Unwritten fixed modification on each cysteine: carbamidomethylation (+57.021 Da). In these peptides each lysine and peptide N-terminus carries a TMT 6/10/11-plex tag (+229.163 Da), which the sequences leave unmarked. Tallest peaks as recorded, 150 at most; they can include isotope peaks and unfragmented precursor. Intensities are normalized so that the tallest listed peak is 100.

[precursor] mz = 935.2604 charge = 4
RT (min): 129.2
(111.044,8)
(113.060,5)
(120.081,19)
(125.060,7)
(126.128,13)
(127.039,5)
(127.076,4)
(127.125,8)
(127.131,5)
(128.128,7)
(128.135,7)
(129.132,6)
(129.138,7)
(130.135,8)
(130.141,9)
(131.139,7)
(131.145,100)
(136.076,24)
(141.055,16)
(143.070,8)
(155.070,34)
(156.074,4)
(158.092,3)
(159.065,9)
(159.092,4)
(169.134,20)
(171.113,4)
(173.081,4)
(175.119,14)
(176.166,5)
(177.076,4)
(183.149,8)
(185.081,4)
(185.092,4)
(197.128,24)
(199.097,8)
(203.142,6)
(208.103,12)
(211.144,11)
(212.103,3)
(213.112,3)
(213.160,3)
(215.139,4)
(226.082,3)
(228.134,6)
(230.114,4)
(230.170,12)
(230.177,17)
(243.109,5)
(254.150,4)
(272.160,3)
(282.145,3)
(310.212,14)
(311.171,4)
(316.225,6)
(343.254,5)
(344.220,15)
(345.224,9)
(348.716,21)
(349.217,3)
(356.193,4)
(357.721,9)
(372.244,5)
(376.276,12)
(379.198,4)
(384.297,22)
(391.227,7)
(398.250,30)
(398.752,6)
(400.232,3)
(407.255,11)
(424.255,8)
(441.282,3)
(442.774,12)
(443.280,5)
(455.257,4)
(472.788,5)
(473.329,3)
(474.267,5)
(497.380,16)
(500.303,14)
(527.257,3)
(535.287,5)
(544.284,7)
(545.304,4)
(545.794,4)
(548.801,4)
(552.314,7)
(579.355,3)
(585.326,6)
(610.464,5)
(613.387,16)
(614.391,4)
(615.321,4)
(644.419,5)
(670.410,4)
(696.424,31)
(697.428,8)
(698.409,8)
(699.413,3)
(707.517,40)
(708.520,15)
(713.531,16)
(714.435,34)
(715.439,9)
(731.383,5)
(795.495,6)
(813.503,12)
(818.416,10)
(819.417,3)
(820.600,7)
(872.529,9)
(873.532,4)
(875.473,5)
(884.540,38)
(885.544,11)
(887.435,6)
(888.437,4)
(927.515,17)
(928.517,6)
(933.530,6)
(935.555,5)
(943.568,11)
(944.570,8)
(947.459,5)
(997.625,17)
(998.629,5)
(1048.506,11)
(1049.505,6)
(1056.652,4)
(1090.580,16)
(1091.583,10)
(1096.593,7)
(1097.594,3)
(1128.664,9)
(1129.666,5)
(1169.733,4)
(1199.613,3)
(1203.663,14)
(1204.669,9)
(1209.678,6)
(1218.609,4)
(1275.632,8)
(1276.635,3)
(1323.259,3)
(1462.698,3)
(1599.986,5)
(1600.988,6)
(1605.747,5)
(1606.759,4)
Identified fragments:
126.128,reporter
127.125,reporter
127.131,reporter
128.128,reporter
128.135,reporter
129.132,reporter
129.138,reporter
130.135,reporter
130.141,reporter
131.139,reporter
131.145,reporter
158.092,y1-17
159.092,imm. W
175.119,y1
228.134,internal VAG
230.170,tag ion
254.150,internal GLT-18
272.160,internal GLT
310.212,internal PVL
356.193,internal LNQ
372.244,b2
424.255,internal PVLN
474.267,y4
500.303,b4
545.304,y5
552.314,internal PVLNQ
613.387,b5
614.391,b5+i
696.424,b6-18
697.428,b6-18+i
714.435,b6
715.439,b6+i
731.383,y6
795.495,b7-18
813.503,b7
818.416,y7
819.417,y7+i
884.540,b8
885.544,b8+i
947.459,y8
997.625,b9
998.629,b9+i
1048.506,y9
1049.505,y9+i
1128.664,b10
1129.666,b10+i
1218.609,y11
1275.632,y12
1276.635,y12+i
1605.747,y16
1606.759,y16+i
Candidate peptides:
1. AAAGLTVALMPVLNQVAGLLGSGEGGLTESWAEAVR - near certain
PTMs: only the fixed ones
Elemental formula: C162[13C]4H274N43[15N]O51S
Theoretical neutral mass: 3737.0025 Da
Precursor mass error: +2.7 ppm
Matched intensity: 40%
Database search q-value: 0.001
Protein match: Exosome complex component MTR3 (EXOSC6, Q5RKV6)
Organism: Homo sapiens
Observed mass: 3737.012 Da
Residues the ladder does not order: A1-A2, A3-G4, P11-L20, G21-E24, G26-L27, E33-V35

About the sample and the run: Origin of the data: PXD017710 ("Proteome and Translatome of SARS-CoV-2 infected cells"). In terms of species, the sample is from Homo sapiens. Sample details: run type: fraction series; material: cells; fraction: 8. The peptides come from proteins digested with trypsin. Recorded with HCD fragmentation (instrument: Q Exactive HF).